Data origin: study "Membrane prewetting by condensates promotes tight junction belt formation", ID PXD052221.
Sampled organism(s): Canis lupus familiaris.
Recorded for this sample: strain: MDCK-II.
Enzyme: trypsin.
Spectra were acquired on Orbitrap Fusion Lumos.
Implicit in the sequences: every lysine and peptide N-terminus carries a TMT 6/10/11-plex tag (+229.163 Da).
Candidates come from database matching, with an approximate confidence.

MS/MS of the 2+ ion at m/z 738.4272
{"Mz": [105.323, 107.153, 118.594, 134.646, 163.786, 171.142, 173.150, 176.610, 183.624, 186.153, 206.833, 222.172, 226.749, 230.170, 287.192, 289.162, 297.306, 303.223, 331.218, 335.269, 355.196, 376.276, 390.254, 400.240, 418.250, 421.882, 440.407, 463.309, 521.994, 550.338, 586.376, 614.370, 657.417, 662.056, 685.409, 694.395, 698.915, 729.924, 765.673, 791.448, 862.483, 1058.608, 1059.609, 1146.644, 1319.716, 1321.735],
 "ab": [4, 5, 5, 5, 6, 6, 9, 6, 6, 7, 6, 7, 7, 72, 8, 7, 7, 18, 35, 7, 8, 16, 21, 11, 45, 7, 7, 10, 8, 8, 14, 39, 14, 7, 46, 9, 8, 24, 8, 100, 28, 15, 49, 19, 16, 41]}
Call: TSPVAPGSSSK (firm)
Monoisotopic mass: 1474.8397 Da
Error: +0.1 ppm
Share of listed intensity explained: 63%
Cleavages seen: 8 of 10
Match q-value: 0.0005
Measured neutral mass: 1474.840 Da
Fragment matches:
tag ion 230.170
a1 303.223
b1 331.218
SPVA internal 355.196
y1 376.276
a2 390.254
b2-H2O 400.240
b2 418.250
y2 463.309
y3 550.338
a4 586.376
b4 614.370
a5 657.417
b5 685.409
y5 694.395
y6 791.448
y7 862.483
y9 1058.608